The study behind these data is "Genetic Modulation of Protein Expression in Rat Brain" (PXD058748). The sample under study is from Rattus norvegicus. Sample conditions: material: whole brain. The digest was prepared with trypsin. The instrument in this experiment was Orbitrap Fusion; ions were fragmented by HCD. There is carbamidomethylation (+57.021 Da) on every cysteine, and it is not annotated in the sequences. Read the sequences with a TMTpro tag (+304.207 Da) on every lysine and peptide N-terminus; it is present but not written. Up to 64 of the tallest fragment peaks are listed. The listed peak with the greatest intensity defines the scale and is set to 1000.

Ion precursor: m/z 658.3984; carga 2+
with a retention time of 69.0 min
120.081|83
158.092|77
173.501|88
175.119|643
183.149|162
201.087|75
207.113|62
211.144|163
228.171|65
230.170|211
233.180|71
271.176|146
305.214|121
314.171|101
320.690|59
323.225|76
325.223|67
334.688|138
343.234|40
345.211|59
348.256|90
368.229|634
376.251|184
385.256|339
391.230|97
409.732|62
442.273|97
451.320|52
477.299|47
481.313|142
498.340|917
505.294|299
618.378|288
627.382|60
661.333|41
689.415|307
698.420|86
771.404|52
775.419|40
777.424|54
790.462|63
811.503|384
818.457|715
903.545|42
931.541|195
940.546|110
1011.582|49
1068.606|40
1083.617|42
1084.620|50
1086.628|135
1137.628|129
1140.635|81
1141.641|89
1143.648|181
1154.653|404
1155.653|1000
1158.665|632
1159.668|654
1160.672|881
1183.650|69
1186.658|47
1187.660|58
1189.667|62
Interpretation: AELAELPLR
Reliability: 0.99
Chemical formula: C53[13C]7H103N13[15N]2O17; Bonds covered: 7 of 8; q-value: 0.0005; Source protein: Vacuolar protein sorting-associated protein 35 (Vps35, A0A8I6AI89); Location: 574-582; Neutral mass: 1314.782 Da; Order not shown by the fragments: P7-L8
Matched peaks: 158.092 y1-NH3 | 175.119 y1 | 183.149 internal-LP-CO | 201.087 internal-AE | 211.144 internal-LP | 271.176 y2-NH3 | 305.214 cleaved tag | 314.171 internal-ELA | 348.256 a1 | 368.229 y3-NH3 | 376.251 b1 | 385.256 y3 | 477.299 a2 | 481.313 y4-NH3 | 498.340 y4 | 505.294 b2 | 618.378 b3 | 627.382 y5 | 689.415 b4 | 698.420 y6 | 790.462 a5 | 811.503 y7 | 818.457 b5 | 903.545 a6 | 931.541 b6 | 940.546 y8